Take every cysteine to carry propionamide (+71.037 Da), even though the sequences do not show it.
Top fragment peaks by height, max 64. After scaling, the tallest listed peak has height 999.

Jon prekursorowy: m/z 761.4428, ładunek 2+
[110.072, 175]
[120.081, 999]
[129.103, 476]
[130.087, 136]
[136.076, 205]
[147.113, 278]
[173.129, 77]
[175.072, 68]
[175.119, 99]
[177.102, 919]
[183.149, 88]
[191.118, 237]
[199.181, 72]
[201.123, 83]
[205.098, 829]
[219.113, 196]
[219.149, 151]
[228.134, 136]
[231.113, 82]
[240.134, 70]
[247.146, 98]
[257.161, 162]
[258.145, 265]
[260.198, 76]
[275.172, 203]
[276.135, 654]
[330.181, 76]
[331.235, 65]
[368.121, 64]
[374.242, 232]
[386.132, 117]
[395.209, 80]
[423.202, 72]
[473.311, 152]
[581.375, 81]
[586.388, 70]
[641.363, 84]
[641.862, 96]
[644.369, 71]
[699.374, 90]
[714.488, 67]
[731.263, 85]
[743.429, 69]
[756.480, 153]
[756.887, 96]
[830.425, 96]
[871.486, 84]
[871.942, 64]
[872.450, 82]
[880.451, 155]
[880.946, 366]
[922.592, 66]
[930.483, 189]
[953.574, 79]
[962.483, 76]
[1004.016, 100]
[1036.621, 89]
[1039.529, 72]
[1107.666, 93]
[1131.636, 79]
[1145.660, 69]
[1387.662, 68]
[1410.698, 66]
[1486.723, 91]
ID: KYVFLDPLAGAVTK
Match confidence: tentative
Peak labels:
- y1, 147.11
- y9, 871.49
- y11, 1131.64
- y1-H2O, 129.10
- y1-NH3, 130.09
- Imm-F, 120.08
- Imm-Y, 136.08

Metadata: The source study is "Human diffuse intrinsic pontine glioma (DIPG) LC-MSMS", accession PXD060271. In terms of species, the sample is from Homo sapiens. Enzymatic digestion was performed using trypsin. Tandem mass spectra were obtained on Q Exactive HF by means of HCD fragmentation.